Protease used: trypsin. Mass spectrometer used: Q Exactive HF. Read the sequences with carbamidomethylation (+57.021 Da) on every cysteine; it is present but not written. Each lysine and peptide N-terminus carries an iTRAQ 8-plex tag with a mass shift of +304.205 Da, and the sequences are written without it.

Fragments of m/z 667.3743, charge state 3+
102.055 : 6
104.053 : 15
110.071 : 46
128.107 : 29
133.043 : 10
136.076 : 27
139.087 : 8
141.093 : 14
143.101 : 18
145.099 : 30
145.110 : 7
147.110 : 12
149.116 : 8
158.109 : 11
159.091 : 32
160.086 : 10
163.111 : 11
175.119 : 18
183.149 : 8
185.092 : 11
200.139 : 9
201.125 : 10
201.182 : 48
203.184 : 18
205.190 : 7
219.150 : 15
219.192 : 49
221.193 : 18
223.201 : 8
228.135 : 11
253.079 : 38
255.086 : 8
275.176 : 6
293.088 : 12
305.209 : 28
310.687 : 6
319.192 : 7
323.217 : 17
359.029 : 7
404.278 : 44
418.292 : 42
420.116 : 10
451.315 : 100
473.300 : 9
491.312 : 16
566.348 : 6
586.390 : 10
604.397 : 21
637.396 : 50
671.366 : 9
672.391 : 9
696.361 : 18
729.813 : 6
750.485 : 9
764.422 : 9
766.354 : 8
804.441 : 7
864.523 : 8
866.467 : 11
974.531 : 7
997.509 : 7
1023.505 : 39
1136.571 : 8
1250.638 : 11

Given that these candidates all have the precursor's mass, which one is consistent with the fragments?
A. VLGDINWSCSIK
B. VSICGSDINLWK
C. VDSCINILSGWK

Answer: B

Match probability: 99%
Identified fragments: 133.043: C(cam) immonium; 159.091: W immonium; 310.687: y2-17^2+; 404.278: b1; 420.116: internal CGSD; 451.315: y1; 473.300: b2-18; 491.312: b2; 586.390: b3-18; 604.397: b3; 637.396: y2; 750.485: y3; 764.422: b4; 864.523: y4; 1023.505: b7; 1136.571: b8; 1250.638: b9